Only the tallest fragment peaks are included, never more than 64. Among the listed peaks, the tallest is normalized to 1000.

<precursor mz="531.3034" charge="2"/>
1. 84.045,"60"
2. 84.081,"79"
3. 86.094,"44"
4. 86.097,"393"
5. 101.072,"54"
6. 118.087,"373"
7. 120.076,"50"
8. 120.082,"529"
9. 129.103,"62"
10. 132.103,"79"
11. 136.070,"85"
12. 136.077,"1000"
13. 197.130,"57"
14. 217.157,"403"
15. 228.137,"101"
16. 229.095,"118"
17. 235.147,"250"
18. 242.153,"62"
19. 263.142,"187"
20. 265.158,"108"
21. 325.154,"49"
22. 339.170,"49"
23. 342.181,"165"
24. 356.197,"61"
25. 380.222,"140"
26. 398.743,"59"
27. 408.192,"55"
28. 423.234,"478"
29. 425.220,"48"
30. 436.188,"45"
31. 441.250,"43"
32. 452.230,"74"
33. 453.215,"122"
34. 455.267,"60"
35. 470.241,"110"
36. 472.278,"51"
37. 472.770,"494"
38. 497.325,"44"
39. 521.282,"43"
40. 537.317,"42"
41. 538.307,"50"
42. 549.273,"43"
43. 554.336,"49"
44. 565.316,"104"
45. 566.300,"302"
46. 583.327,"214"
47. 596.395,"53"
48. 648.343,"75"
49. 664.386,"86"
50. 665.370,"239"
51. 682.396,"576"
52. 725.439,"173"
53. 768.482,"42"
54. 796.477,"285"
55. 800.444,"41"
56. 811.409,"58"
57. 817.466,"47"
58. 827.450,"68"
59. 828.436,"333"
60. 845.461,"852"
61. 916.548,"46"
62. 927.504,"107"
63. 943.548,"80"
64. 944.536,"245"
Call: QLNNLVYVV
Certainty: confident
Calculated monoisotopic mass: 1060.5917 Da | Matched intensity: 67% | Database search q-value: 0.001 | Source protein: Glutathione S-transferase C-terminal domain-containing protein (GSTCD, Q8NEC7) | Species: Homo sapiens | Observed mass: 1060.592 Da
Fragment matches:
imm Q-17: 84.05
imm L/I: 86.10
a1: 101.07
y1: 118.09
imm Y: 136.08
y2: 217.16
int. LN: 228.14
int. NN: 229.10
int. VY-28: 235.15
b2: 242.15
int. VY: 263.14
b3-17: 339.17
int. LNN: 342.18
b3: 356.20
y3: 380.22
int. NNLV: 441.25
b4-18: 452.23
b4-17: 453.22
int. LNNL: 455.27
b4: 470.24
b5-18: 565.32
b5-17: 566.30
b5: 583.33
b6-18: 664.39
b6-17: 665.37
b6: 682.40
a7: 817.47
b7-18: 827.45
b7-17: 828.44
b7: 845.46
b8-17: 927.50
b8: 944.54
Apparently also in the isolation window: RLNLVEAFV/2 at m/z 530.81, with y2 265.16, b4 497.33, b5 596.40, b6 725.44, b7 796.48, b8 943.55

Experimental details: The sample comes from Homo sapiens. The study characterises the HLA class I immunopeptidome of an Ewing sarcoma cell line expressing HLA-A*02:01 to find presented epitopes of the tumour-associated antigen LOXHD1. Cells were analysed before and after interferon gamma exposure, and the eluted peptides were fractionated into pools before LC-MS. There was no protease digestion in this experiment. Fragment spectra were generated by HCD and measured on Orbitrap Fusion.